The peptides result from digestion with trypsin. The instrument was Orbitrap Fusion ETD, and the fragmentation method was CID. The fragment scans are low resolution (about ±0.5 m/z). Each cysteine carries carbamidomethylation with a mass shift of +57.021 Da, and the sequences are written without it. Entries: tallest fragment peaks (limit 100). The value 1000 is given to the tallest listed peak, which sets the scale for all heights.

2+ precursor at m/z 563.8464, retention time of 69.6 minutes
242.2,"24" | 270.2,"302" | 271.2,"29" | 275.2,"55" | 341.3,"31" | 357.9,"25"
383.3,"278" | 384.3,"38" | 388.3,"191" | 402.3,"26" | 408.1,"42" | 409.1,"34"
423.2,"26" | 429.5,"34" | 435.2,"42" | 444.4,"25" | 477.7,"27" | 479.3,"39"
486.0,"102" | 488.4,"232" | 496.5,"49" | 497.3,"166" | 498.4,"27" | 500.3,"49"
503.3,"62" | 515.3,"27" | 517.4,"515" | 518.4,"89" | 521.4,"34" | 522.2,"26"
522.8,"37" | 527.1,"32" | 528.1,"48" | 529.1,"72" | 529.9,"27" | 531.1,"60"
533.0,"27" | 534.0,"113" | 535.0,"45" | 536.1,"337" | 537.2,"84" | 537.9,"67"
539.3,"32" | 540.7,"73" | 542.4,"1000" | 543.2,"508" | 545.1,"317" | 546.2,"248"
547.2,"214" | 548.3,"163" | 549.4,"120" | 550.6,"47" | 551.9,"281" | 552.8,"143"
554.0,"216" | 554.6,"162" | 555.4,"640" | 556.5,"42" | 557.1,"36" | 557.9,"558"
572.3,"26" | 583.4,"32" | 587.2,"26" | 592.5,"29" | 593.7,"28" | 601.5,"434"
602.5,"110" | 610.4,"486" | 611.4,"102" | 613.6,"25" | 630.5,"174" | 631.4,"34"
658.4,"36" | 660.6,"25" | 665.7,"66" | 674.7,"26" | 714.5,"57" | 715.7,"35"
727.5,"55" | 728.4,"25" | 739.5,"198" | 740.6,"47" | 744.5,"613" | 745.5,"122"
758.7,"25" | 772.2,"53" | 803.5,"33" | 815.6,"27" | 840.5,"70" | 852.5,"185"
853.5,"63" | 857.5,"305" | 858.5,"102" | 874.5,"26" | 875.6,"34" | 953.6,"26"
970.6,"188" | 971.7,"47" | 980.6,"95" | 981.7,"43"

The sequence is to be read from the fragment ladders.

Precursor record: m/z 563.8464 | charge 2+ | neutral mass 1125.678 Da.

Reading from the C-terminal end, the y series starts at water plus a proton (19.018):
y2 275.2: +256.2 = a mass that would fit K/Q + K/Q
y3 388.3: +113.1 = L/I
y4 517.4: +129.1 = E
y5 630.5: +113.1 = L/I
y6 744.5: +114.0 = N
y7 857.5: +113.0 = L/I
y8 970.6: +113.1 = L/I
From: last y ion; to: whole peptide (MH+); difference: 156.1 = perhaps R, or G + V (order unknown)

b ladder (N-terminus first), start = proton (1.007):
b2 270.2: +269.2 = perhaps L/I + R (order unknown)
b3 383.3: +113.1 = L/I
b4 497.3: +114.0 = N
b5 610.4: +113.1 = L/I
b6 739.5: +129.1 = E
b7 852.5: +113.0 = L/I
b8 980.6: +128.1 = K/Q
Mass difference, last b ion to MH+ minus H2O: 128.1 = K/Q

Result: (156.1 Da)LLNLEL(K/Q)(K/Q), incomplete where a mass is shown. L = Leu or Ile.

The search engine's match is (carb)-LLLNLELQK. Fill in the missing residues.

156.1 Da is (carb)-L, whose residues add up to 156.090.
The peptide's calculated mass is 1125.676 Da.

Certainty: probable, 90%
Peaks accounted for:
242.2: a2
270.2: b2
275.2: y2
383.3: b3
384.3: b3 iso1
388.3: y3
486.0: y8(2+)
497.3: b4
498.4: b4 iso1
500.3: y4-NH3
517.4: y4
518.4: y4 iso1
592.5: b5-H2O
610.4: b5
611.4: b5 iso1
630.5: y5
631.4: y5 iso1
739.5: b6
740.6: b6 iso1
744.5: y6
745.5: y6 iso1
840.5: y7-NH3
852.5: b7
853.5: b7 iso1
857.5: y7
858.5: y7 iso1
953.6: y8-NH3
970.6: y8
971.7: y8 iso1
980.6: b8
981.7: b8 iso1